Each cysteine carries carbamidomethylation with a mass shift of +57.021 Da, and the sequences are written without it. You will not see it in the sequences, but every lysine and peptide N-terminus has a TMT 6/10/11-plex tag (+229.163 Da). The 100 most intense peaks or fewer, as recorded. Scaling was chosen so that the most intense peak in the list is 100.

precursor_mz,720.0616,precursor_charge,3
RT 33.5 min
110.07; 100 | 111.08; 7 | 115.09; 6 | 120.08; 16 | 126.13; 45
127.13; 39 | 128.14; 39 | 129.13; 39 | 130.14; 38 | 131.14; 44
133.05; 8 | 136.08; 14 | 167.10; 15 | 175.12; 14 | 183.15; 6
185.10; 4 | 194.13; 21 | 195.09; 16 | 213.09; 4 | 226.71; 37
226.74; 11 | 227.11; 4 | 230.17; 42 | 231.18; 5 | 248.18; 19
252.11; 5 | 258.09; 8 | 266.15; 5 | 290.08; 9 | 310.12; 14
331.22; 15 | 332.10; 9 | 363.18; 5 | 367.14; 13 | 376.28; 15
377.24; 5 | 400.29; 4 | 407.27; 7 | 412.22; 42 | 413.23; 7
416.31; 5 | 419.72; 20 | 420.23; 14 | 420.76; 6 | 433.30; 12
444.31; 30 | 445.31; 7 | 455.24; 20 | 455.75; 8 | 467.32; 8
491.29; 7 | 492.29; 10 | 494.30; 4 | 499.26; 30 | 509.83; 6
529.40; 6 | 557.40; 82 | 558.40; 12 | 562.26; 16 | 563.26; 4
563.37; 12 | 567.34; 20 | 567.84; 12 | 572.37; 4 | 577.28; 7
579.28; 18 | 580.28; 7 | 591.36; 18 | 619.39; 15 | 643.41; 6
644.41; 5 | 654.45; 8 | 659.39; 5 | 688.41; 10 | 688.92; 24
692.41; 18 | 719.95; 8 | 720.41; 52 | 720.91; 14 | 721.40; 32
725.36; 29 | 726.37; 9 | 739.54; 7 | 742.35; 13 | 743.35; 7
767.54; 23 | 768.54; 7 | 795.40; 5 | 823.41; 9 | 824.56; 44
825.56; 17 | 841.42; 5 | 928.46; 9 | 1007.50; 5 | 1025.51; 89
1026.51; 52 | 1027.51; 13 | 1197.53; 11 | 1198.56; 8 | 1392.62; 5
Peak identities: immonium H 110.07, immonium H M+1 111.08, immonium F 120.08, reporter ion 126.13, reporter ion 127.13, reporter ion 128.14, reporter ion 129.13, reporter ion 130.14, reporter ion 131.14, immonium C(cam) 133.05, immonium Y 136.08, int(GH-CO) 167.10, y1 175.12, int(PS) 185.10, int(GH) 195.09, int(DP) 213.09, intact tag 230.17, intact tag M+1 231.18, int(GHG) 252.11, int(PC) 258.09, int(HGD) 310.12, b1 331.22, int(GHGD) 367.14, a2 416.31, b2 444.31, b2 M+1 445.31, b8 2+ 509.83, a3 529.40, b3 557.40, b3 M+1 558.40, y4-NH3 562.26, y4-NH3 M+1 563.26, b9 2+ 567.34, b9 2+ M+1 567.84, int(PLGHGD) 577.28, y4 579.28, y4 M+1 580.28, b4 654.45, b11 2+ 659.39, a5 739.54, y5 742.35, y5 M+1 743.35, b5 767.54, b5 M+1 768.54, b6 824.56, b6 M+1 825.56, y6 841.42, y7 928.46, y8-H2O 1007.50, y8 1025.51, y8 M+1 1026.51, y8 M+2 1027.51
Match: TILPLGHGDPSVYPCFR
Confidence: 99%
Lower-ranked matches: n/a
Modifications: only the fixed ones | Molecular formula: C96[13C]4H153N24[15N]O26S | Calculated mass: 2157.1244 Da | Precursor error: +17.9 ppm | Intensity explained: 63% | Precursor neutral mass: 2157.163 Da | Stretches of unproven order: H7-G8, P14-F16

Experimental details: The specimen is from Arabidopsis thaliana. Whole 9-day-old seedlings treated 12 h with 5 µg/mL tunicamycin or untreated; urea lysis, TCA precipitation, trypsin digestion, TMT labelling, high-pH reverse-phase fractionation, nanoLC-MS/MS on Q Exactive Plus. The sample: material: whole seedlings. The sample was digested using trypsin. The peptide ions were fragmented by HCD.